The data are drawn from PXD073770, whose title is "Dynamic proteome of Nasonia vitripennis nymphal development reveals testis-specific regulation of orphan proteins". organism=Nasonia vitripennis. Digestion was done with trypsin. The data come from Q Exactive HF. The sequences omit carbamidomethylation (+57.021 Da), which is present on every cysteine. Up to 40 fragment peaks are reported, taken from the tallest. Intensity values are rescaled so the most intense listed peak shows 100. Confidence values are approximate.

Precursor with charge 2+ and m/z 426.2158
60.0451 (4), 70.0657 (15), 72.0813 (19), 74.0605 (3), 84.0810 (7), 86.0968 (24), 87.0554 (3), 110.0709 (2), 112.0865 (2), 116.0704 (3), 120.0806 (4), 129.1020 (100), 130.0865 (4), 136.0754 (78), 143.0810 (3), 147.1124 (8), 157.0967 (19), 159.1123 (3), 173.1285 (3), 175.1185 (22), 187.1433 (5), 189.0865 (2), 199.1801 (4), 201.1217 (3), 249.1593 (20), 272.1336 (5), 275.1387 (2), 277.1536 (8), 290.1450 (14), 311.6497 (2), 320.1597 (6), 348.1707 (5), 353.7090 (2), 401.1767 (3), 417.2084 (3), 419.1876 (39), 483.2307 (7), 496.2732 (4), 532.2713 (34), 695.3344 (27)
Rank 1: GVYLEDR (confidence 99%)
Mods: none; Elemental formula: C37H58N10O13; Calculated mass: 850.4185 Da; Precursor mass error: -1.7 ppm; Explained intensity: 82%; Backbone bonds with an ion: 5 of 6; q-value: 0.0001; Protein: Uncharacterized protein (A0A7M7PWV4); Position in protein: 302-308; Precursor neutral mass: 850.417 Da; Stretches of unproven order: G1-V2
Assignments:
  175.1185 y1 +R
  290.1450 y2 +D
  419.1876 y3 +E
  532.2713 y4 +L
  695.3344 y5 +Y
  348.1707 y5 2+
  157.0967 b2 +GV
  320.1597 b3 +Y
  272.1336 y2-H2O
  401.1767 y3-H2O
  129.1020 a2
  417.2084 p-H2O 2+
  249.1593 internal-YL-CO
  277.1536 internal-YL
  72.0813 V immonium
  86.0968 L/I immonium
  112.0865 R-NH3 immonium
  136.0754 Y immonium